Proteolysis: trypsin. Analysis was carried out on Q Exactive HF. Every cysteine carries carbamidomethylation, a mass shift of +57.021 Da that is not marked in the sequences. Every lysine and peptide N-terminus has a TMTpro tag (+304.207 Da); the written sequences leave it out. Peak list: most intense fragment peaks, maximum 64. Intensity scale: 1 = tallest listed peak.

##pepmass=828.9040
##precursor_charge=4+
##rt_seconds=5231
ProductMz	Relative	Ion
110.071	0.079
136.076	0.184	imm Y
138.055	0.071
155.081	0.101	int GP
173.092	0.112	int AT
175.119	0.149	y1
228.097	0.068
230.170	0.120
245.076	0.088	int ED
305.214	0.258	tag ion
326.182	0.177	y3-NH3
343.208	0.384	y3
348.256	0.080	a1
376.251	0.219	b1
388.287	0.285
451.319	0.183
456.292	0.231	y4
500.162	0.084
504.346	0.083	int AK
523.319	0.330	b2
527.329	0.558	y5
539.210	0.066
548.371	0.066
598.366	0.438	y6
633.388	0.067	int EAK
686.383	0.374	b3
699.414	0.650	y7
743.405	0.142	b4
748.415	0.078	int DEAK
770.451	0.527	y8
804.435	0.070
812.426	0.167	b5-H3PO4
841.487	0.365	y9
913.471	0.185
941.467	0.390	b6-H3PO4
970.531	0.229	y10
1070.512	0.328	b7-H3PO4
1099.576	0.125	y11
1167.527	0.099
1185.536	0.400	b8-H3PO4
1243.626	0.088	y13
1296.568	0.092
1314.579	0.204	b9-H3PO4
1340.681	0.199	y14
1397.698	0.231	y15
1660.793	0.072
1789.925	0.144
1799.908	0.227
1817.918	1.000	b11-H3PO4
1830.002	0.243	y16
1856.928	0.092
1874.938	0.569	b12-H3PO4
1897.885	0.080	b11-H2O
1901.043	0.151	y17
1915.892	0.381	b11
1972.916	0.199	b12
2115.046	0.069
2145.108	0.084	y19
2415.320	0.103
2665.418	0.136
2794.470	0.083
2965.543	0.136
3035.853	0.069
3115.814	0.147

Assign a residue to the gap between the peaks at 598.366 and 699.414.
Here the gap is 101.048, a match for threonine (T) with its residue mass of 101.048.

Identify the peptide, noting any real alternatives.
AFYGS[Phospho]EEDEAKGPGSEEAATAALPAR
Certainty: 99%
Competing matches: none in contention

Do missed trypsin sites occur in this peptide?
Missed after K11; count 1.

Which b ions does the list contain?
b1, b2, b3, b4, b11 and b12.

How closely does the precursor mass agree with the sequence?
We calculate m/z 828.9034, so the error is +0.7 ppm.